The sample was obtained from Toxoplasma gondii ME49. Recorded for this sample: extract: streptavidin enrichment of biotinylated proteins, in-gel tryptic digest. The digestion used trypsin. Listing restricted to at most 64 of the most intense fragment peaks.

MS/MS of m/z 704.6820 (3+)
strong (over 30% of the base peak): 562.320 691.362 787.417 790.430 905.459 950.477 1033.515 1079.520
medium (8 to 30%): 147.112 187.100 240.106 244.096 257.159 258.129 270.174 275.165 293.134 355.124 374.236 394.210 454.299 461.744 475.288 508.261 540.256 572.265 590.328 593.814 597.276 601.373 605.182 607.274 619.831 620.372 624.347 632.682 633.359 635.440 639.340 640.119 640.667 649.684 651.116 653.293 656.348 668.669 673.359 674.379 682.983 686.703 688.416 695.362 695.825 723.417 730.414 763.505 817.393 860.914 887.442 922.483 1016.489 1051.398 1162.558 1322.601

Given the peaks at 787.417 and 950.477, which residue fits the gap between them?
A gap of 163.060 fits tyrosine (Y), residue mass 163.063.

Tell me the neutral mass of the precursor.
From (m/z − 1.00728) × 3 we get 2111.024 Da.

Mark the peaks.
147.112 is y1; 257.159 is y2-H2O; 374.236 is y3; 394.210 is b7++; 475.288 is y4; 508.261 is y9-H2O++; 562.320 is y5; 653.293 is b11-NH3++; 691.362 is y6; 723.417 is b7-CH4SO; 787.417 is b7; 790.430 is y7; 887.442 is y8-H2O; 905.459 is y8; 922.483 is a8; 950.477 is b8; 1016.489 is y9-NH3; 1033.515 is y9; 1079.520 is b9; 1162.558 is y10; 1322.601 is b11

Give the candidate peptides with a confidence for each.
1) LRLAM[Oxidation]EGYEQDVESTVQK | 99%

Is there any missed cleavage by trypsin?
Missed after R2; count 1.

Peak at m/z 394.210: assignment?
Peak at m/z 394.210, assigned b7++: the first 7 residues (LRLAMEG), charge 2+.